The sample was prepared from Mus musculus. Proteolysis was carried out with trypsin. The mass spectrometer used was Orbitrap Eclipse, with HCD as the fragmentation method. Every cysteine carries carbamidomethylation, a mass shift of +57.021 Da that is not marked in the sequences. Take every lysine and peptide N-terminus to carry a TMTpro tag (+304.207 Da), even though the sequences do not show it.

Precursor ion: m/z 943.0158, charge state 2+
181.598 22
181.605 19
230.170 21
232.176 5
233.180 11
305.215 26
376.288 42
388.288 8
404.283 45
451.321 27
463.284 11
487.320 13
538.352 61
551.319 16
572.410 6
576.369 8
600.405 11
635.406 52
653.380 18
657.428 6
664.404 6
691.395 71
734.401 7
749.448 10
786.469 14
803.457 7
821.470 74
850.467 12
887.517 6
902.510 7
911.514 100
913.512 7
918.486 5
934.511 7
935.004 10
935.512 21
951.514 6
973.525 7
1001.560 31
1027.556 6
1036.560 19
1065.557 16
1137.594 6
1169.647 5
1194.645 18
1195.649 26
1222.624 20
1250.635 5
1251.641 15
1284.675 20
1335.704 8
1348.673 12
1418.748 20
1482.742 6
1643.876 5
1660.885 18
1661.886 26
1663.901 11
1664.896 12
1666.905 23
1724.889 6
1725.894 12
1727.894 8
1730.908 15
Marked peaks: 451.321 y1; 538.352 y2; 635.406 y3; 749.448 y4; 1194.645 y8; 463.284 b2; 576.369 b3; 691.395 b4; 973.525 b7; 1250.635 b9; 934.511 p-NH3++; 305.215 cleaved tag; 1195.649 y8 isotope
First choice: GTLDPANYNPSK
Probability: 0.90
Mods: only the fixed ones | Formula: C71[13C]14H135N17[15N]4O26 | Calculated monoisotopic mass: 1884.0238 Da | Intensity explained: 28% | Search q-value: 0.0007